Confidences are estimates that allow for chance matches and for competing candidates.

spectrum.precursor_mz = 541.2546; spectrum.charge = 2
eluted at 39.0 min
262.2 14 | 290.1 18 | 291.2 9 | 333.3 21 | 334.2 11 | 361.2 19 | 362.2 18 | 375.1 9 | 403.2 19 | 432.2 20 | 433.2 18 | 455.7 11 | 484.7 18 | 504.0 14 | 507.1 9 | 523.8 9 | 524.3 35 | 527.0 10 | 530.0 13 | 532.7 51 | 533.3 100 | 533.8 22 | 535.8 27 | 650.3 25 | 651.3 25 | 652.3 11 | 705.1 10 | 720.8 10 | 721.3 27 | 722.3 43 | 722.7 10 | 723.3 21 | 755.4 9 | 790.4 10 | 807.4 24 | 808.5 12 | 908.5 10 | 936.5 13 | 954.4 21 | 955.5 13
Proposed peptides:
1. GGFVANM[Oxidation]VDR (0.99)
Modifications: oxidation on M7 | Calculated mass: 1080.5022 Da | Matched intensity: 25% | Bond coverage: 4 of 9 | Protein match: Uncharacterized protein (AB1Y20_015497, A0AB34JXC7) | Species: Prymnesium parvum | Precursor neutral mass: 1080.495 Da | Residues whose order the peaks leave open: G1-F3, N6-V8, D9-R10
Labelled peaks: {"p-H2O²⁺": 532.7, "y6": 721.3, "y5": 650.3, "a4": 333.3, "b5": 432.2, "b4": 361.2, "y2": 290.1, "b3": 262.2}

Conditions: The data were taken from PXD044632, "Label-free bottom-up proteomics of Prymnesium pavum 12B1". Sample organism: Prymnesium parvum. Experimental condition: strain: 12B1; material: lyophilized cell pellet; extract: tryptic peptides (urea/SDS lysate). Proteins were digested with trypsin. The spectra come from Orbitrap Fusion, and fragmentation was by CID. MS2 resolution: low (0.5 m/z tolerance).